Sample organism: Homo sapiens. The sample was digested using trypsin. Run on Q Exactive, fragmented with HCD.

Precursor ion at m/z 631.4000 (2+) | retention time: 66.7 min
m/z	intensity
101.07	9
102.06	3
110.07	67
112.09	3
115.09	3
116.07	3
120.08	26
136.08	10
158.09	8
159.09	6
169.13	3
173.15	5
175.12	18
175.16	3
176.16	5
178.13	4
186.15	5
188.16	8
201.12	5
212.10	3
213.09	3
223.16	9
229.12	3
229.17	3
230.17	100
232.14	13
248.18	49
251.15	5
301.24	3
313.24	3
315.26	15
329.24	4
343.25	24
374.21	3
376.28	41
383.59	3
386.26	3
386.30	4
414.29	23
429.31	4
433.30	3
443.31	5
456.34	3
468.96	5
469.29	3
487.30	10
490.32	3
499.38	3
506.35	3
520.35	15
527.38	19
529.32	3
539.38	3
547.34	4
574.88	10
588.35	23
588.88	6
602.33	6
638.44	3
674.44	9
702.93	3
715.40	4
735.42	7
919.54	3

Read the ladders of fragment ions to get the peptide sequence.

A precursor at m/z 631.4000 with charge 2+ means a neutral mass of 1260.785 Da.

y ladder (C-terminus first), start = water + proton (19.018):
y1 376.28: +357.26 = K(+229.16)
y3 588.35: +212.07 = possibly D + P
y4 735.42: +147.07 = F
y6 919.54: +184.12 = possibly A + L/I
Going from the last y ion to the whole peptide (MH+): 342.25 = L/I with the terminal +229.16

In the b series, reading runs from the N-terminus and begins at a proton (1.007):
b1 343.25: +342.24 = L/I with the terminal +229.16
b2 414.29: +71.04 = A
b3 527.38: +113.09 = L/I
b4 674.44: +147.06 = F
Interval from the last b ion to the full peptide (MH+ less H2O): 569.34 = a gap that this step does not resolve

That gives (tmt)-LALF(212.07 Da)K(tmt); these steps do not settle the rest. L stands for leucine or isoleucine, which have the same mass.

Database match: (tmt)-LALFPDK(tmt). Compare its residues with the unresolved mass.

Gap 212.07 -> PD (212.080)
The whole peptide comes to 1260.785 Da, against 1260.785 measured.

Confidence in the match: 0.95
Labelled peaks:
m/z 120.08: imm(F)
m/z 230.17: cleaved tag
m/z 315.26: a1
m/z 343.25: b1
m/z 376.28: y1
m/z 386.30: a2
m/z 414.29: b2
m/z 499.38: a3
m/z 527.38: b3
m/z 588.35: y3
m/z 674.44: b4
m/z 735.42: y4
m/z 919.54: y6